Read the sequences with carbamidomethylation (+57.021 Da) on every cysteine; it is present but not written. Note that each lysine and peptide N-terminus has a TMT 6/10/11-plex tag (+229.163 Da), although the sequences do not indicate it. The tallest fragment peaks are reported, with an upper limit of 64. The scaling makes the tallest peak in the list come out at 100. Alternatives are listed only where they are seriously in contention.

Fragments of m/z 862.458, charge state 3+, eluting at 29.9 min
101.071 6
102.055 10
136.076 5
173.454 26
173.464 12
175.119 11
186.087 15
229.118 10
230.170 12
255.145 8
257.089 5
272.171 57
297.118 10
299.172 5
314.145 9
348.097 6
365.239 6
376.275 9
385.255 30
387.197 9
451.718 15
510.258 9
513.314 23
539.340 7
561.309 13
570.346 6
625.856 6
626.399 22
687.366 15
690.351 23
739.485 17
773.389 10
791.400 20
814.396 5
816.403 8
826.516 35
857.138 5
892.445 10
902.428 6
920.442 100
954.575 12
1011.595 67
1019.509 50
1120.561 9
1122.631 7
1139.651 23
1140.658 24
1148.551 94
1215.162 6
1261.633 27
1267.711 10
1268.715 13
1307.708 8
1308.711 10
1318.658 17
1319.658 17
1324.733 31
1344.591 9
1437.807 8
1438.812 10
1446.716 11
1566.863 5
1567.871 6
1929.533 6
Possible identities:
* TTEETEVELGQQGQSLLQLPR | 0.99
PTMs: only the fixed ones; Chemical formula: C107[13C]4H186N29[15N]O40; Calculated monoisotopic mass: 2584.3547 Da; Bond coverage: 18 of 20; Source protein: Sperm acrosome developmental regulator (SPACDR, Q8IZ16); Protein's organism: Homo sapiens; Observed mass: 2584.352 Da; Residues whose order the peaks leave open: T1-E3
Identified fragments:
mz,ion
175.119,y(1)
272.171,y(2)
385.255,y(3)
513.314,y(4)
626.399,y(5)
739.485,y(6)
826.516,y(7)
954.575,y(8)
1011.595,y(9)
1139.651,y(10)
1267.711,y(11)
1324.733,y(12)
1437.807,y(13)
1566.863,y(14)
561.309,b(3)
690.351,b(4)
791.400,b(5)
920.442,b(6)
1019.509,b(7)
1148.551,b(8)
1261.633,b(9)
1318.658,b(10)
1446.716,b(11)
255.145,y(2)-17
1122.631,y(10)-17
1307.708,y(12)-17
773.389,b(5)-18
902.428,b(6)-18
892.445,a(6)
1120.561,a(8)
186.087,internal GQ
229.118,internal EV
299.172,internal LGQ
314.145,internal GQQ
101.071,imm. Q
102.055,imm. E
230.170,intact tag
1140.658,y(10)+i
1268.715,y(11)+i
1308.711,y(12)-17+i
1319.658,b(10)+i
1438.812,y(13)+i
1567.871,y(14)+i

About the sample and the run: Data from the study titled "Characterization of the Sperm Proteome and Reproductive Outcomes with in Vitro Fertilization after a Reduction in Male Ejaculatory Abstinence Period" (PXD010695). The sample is from Homo sapiens. Proteins were proteolysed with trypsin. Data were collected with HCD fragmentation on Orbitrap Fusion.